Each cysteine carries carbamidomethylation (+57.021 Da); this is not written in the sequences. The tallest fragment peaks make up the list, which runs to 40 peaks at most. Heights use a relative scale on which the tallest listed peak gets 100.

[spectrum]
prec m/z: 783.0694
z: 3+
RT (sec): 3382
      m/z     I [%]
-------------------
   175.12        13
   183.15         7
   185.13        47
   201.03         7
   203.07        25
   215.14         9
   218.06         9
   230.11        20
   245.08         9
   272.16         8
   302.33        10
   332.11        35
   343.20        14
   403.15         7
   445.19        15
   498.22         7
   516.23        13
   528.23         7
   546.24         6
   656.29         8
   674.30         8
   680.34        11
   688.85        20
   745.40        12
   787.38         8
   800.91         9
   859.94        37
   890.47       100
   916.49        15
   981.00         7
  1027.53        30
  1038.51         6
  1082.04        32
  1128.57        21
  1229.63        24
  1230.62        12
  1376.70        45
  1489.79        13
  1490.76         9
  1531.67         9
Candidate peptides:
1. AISDEITQIFTTHPLTQFER	0.99
Theoretical neutral mass: 2346.1856 Da | Explained intensity: 85% | Bond coverage: 13 of 19 | Order not shown by the fragments: A1-I2, T7-Q8, P14-L15, T16-E19
Identified fragments:
| m/z | ion |
|---|---|
| 175.12 | y1 |
| 185.13 | b2 |
| 203.07 | internal SD |
| 215.14 | internal IT |
| 230.11 | internal TQ |
| 245.08 | internal DE |
| 272.16 | b3 |
| 332.11 | internal SDE |
| 343.20 | internal ITQ |
| 445.19 | internal ISDE |
| 498.22 | b5-H2O |
| 516.23 | b5 |
| 680.34 | y5 |
| 688.85 | y11^2 |
| 745.40 | y12^2 |
| 800.91 | y13-NH3^2 |
| 859.94 | y14^2 |
| 890.47 | y7 |
| 916.49 | y15^2 |
| 981.00 | y16^2 |
| 1027.53 | y8 |
| 1038.51 | y17^2 |
| 1082.04 | y18^2 |
| 1128.57 | y9 |
| 1229.63 | y10 |
| 1376.70 | y11 |
| 1489.79 | y12 |

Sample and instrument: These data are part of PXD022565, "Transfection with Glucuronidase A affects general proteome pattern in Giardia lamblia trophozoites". Species of origin: Giardia duodenalis assemblage B. Conditions of this sample: strain: WBC6; material: trophozoites; genotype: wild type (untransfected); medium: modified TYI-S-33. The proteins had been digested by trypsin. Fragmentation: HCD; instrument: Q Exactive HF.